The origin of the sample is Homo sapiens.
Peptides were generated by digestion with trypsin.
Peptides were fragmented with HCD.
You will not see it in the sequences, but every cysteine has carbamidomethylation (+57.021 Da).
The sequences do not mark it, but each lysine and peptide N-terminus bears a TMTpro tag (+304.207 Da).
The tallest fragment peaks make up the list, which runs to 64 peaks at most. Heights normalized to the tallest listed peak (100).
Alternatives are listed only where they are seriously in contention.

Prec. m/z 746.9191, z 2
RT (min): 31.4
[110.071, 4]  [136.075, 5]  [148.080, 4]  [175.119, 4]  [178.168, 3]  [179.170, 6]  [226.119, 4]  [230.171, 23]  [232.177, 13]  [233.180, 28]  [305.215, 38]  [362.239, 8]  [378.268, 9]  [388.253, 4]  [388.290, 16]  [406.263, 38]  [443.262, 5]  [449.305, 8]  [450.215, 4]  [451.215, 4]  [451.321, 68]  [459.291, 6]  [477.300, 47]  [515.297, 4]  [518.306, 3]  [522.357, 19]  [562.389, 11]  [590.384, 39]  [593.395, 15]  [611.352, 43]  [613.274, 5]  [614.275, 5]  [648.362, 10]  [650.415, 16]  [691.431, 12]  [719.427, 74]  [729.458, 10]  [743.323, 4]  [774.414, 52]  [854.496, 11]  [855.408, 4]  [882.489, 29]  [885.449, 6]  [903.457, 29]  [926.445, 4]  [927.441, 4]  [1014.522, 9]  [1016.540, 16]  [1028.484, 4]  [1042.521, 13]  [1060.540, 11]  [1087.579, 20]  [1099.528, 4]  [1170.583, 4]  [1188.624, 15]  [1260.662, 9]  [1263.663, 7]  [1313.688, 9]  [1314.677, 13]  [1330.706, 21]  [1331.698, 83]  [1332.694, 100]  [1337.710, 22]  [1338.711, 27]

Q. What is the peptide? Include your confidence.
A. {"TALEYCK": 0.99}

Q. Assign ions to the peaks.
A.
136.075 Y immonium
305.215 tag ion
378.268 a1
406.263 b1
449.305 a2
451.321 y1
459.291 b2-H2O
477.300 b2
562.389 a3
590.384 b3
611.352 y2
691.431 a4
719.427 b4
774.414 y3
854.496 a5
882.489 b5
885.449 y4-H2O
903.457 y4
1014.522 a6
1016.540 y5
1042.521 b6
1087.579 y6

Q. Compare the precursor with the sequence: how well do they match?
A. The deviation from the calculated m/z of 746.9199 is -1.1 ppm.

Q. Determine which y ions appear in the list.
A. y1, y2, y3, y4, y5 and y6.